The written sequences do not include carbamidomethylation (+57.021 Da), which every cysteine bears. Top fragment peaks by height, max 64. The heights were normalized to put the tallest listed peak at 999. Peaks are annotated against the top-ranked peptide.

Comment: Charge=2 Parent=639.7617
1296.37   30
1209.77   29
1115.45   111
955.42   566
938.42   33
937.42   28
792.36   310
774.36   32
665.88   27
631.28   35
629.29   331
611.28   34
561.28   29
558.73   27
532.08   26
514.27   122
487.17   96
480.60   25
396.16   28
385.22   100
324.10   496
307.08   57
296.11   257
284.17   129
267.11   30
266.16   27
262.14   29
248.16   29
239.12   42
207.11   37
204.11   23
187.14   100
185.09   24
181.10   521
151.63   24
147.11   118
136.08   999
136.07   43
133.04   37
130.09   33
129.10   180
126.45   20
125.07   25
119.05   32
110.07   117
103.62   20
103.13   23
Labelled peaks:
110.07 → imm. H
129.10 → y1-H2O+
130.09 → y1-NH3+
133.04 → imm. C(cam)
136.08 → imm. Y
147.11 → y1+
239.12 → TH internal
266.16 → y2-H2O+
284.17 → y2+
296.11 → a2+
324.10 → b2+
385.22 → y3+
487.17 → b3+
514.27 → y4+
611.28 → y5-H2O+
629.29 → y5+
792.36 → y6+
937.42 → y7-H2O+
938.42 → y7-H2O+ isotope
955.42 → y7+
1115.45 → y8+
Likeliest peptide: YCYYN[+0.9840]ETHK (99%)
PTMs: deamidation on N5 | Mass error: +5.1 ppm | Bond coverage: 8 of 8 | Observed mass: 1277.509 Da | Order not fixed by the main ion series: none

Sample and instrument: Material from Homo sapiens was analysed. Recorded for this sample: strain: HMEC; material: cell line. The enzyme used for digestion was trypsin. Fragment ions were generated by HCD.